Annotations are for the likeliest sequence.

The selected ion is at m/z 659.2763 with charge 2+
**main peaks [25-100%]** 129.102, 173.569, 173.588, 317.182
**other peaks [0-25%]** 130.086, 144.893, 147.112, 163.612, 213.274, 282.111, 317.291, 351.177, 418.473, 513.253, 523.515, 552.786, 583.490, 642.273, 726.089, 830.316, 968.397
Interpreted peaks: 147.112 [y(1) +K]; 830.316 [y(7)]; 351.177 [b(4)]; 129.102 [y(1)-H2O]; 130.086 [y(1)-NH3]
Sequence: AAAHHYGAQC(mmts)DK, probability 90%
Formula: C54H80N18O17S2
Theoretical neutral mass: 1316.5390 Da
Explained intensity: 20%
Bond coverage: 3 of 11
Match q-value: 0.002
Taxon: Mus musculus
Measured neutral mass: 1316.538 Da
Order not shown by the fragments: A1-H4, Y6-D11

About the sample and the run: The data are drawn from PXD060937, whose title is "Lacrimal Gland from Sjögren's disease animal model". The sample analysed here came from Mus musculus. Sample details: material: lacrimal gland; strain: NOR/LtJ (NOD-derived); health: Sjögren's disease model (dry eye); time: 38 weeks of age; extract: urea lysate, S-Trap tryptic digest. Proteins were cut into peptides with trypsin. Spectra were acquired by HCD fragmentation; the instrument was Orbitrap Fusion ETD.